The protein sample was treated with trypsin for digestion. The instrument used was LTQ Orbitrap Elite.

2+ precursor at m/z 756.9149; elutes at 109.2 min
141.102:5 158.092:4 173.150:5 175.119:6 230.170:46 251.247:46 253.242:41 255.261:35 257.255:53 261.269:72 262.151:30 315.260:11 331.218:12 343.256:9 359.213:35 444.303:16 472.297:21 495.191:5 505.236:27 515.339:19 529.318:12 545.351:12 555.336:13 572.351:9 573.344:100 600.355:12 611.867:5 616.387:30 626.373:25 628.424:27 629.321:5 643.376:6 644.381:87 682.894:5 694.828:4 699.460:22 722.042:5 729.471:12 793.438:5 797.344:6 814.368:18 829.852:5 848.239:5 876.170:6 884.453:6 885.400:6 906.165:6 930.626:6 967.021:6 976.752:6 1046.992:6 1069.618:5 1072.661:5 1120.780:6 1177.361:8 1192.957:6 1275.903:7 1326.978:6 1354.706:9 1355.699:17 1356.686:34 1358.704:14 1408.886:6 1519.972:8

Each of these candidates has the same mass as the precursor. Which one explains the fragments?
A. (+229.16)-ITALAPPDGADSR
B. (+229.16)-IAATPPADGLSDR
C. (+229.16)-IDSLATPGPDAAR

A, namely (+229.16)-ITALAPPDGADSR. Series b and y, matched ions: 10 for A, 2 for B and 2 for C.

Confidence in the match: firm, 99%
Ions assigned: 158.092 = y1-17; 175.119 = y1; 230.170 = intact tag; 262.151 = y2; 315.260 = a1; 343.256 = b1; 444.303 = b2; 505.236 = y5; 515.339 = b3; 628.424 = b4; 699.460 = b5; 797.344 = y8-17; 814.368 = y8; 885.400 = y9